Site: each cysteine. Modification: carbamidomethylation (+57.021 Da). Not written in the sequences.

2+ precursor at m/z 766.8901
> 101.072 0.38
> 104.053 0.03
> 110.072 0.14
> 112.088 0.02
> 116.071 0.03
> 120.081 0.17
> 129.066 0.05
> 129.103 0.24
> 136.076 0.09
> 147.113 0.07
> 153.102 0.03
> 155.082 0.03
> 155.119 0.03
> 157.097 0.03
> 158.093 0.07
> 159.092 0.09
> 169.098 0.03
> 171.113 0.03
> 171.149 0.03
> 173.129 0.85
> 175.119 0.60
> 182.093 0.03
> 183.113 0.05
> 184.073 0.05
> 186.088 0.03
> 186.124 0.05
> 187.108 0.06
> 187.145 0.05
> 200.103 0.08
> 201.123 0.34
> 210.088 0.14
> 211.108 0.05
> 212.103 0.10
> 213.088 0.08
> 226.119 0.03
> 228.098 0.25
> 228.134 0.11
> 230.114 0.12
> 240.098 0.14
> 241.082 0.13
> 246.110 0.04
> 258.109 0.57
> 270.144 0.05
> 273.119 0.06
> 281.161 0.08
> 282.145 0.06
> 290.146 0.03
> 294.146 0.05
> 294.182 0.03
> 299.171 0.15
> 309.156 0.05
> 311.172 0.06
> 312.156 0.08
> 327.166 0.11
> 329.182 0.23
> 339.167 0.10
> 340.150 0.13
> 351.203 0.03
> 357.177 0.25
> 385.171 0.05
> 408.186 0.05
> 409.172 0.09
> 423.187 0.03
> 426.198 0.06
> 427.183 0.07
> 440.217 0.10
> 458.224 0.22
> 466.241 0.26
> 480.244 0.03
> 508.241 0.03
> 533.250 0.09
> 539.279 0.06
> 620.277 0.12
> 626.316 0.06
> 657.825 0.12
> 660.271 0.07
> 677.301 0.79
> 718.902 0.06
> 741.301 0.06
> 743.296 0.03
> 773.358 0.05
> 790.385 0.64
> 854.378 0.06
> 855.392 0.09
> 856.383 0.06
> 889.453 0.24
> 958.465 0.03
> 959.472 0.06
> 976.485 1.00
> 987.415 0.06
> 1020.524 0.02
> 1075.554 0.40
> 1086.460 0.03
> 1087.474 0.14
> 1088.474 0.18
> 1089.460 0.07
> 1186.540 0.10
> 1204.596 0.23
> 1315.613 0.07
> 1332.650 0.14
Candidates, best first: {"TVQEVSVLGSGWDR": "99%"}
Modified residues: none | Calculated monoisotopic mass: 1531.7631 Da | Precursor mass error: +1.7 ppm | Matched intensity: 65% | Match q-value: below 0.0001 | Protein: Chaperone dnaK (NCU09485, Q7SBZ8) | Organism: Neurospora crassa | Order not fixed by the main ion series: T1-V2, G11-W12
Fragment ions: immonium Q (101.072), immonium R-NH3 (112.088), y1-NH3 (158.093), immonium W (159.092), int VS-H2O (169.098), int LG (171.113), a2 (173.129), y1 (175.119), b2-H2O (183.113), int VS (187.108), b2 (201.123), int VQ (228.134), int QE-CO (230.114), int QE-H2O (240.098), int QE (258.109), y2-NH3 (273.119), y2 (290.146), b3-H2O (311.172), b3-NH3 (312.156), b3 (329.182), int VQE-H2O (339.167), int VQE (357.177), b4-H2O (440.217), b4 (458.224), y4 (533.250), b5-H2O (539.279), y5 (620.277), b6-H2O (626.316), y12-H2O²⁺ (657.825), y6-NH3 (660.271), y6 (677.301), y7-NH3 (773.358), y7 (790.385), y8 (889.453), y9 (976.485), y10 (1075.554), y11 (1204.596), y12 (1332.650)

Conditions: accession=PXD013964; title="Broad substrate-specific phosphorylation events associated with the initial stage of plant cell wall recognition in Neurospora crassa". Organism(s): Neurospora crassa. Experimental condition: strain: FGSC 2489; genotype: wild type; medium: Vogel's salts, pre-grown on 2% sucrose; treatment: D-galacturonic acid + L-rhamnose; dose: 1 mM each; time: 2 minute. Proteins were proteolysed with trypsin. Which instrument? Q Exactive.